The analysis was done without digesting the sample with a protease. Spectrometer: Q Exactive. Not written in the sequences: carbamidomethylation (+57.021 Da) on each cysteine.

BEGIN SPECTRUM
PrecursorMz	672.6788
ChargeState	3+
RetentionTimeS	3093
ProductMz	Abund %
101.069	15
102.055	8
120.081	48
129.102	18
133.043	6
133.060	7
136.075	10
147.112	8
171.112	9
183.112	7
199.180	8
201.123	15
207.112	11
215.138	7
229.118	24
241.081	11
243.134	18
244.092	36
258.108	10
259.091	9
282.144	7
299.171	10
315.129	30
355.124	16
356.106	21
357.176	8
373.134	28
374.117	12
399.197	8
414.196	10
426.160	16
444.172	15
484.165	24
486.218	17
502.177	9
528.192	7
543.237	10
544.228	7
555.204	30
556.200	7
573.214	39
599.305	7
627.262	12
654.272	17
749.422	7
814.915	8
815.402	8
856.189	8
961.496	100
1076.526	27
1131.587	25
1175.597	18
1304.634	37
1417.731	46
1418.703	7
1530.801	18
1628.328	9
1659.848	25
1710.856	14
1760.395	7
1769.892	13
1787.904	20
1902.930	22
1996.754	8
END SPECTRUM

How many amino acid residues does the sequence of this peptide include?
17 residues in total.

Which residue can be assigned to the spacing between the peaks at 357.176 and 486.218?
The residue mass of glutamate (E) is 129.043, which matches the gap of 129.042.

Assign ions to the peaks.
mz,ion
147.11,y1
749.42,y6
961.50,y8
1076.53,y9
1175.60,y10
1304.63,y11
1417.73,y12
1530.80,y13
1659.85,y14
1787.90,y15
1902.93,y16
229.12,b2
357.18,b3
486.22,b4
599.31,b5
129.10,y1-H2O
1769.89,y15-H2O
201.12,a2
355.12,int DQE-H2O
373.13,int DQE
101.07,imm(Q)
102.06,imm(E)

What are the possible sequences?
LDQEIIEVDPDTKEMLK, 0.99

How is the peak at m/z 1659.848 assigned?
What appears at m/z 1659.848 is y14, namely the last 14 residues (EIIEVDPDTKEMLK), charge 1+.

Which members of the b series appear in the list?
b2, b3, b4 and b5.

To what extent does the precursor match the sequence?
The m/z should be 672.6784 in theory, so the error is +0.6 ppm.